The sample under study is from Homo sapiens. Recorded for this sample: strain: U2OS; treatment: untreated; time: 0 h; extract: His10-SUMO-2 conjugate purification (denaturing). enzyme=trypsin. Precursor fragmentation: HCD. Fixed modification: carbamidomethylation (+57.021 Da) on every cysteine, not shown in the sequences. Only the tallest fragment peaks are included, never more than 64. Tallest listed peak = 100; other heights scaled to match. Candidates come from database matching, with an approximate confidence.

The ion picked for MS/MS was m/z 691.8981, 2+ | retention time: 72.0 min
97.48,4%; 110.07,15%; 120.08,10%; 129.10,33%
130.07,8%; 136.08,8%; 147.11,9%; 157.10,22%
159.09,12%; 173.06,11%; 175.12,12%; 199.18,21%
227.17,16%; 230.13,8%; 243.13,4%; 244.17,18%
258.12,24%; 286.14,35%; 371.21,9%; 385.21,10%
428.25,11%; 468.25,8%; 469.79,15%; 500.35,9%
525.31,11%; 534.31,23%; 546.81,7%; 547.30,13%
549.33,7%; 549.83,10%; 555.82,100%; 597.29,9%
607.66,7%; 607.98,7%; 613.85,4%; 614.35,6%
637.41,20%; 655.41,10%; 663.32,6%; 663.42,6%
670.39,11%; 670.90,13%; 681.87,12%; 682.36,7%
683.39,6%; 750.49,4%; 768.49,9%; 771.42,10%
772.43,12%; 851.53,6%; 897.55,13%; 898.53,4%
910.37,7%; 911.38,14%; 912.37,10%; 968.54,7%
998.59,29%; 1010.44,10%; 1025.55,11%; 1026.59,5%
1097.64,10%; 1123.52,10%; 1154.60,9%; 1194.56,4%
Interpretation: [Carbamyl]-LEVTEIVKPSPK
P(correct): 99%
PTMs: carbamylation on the N-terminus
Error: -0.0 ppm
Intensity explained: 29%
Order not shown by the fragments: V7-K8, P9-S10
Fragment matches:
147.11  y1+
244.17  y2+
428.25  y4+
655.41  y6+
768.49  y7+
897.55  y8+
998.59  y9+
549.33  y10++
613.85  y11++
157.10  b1+
286.14  b2+
385.21  b3+
750.49  y7-H2O+
468.25  b4-H2O+
597.29  b5-H2O+
129.10  a1+
683.39  prec-NH3++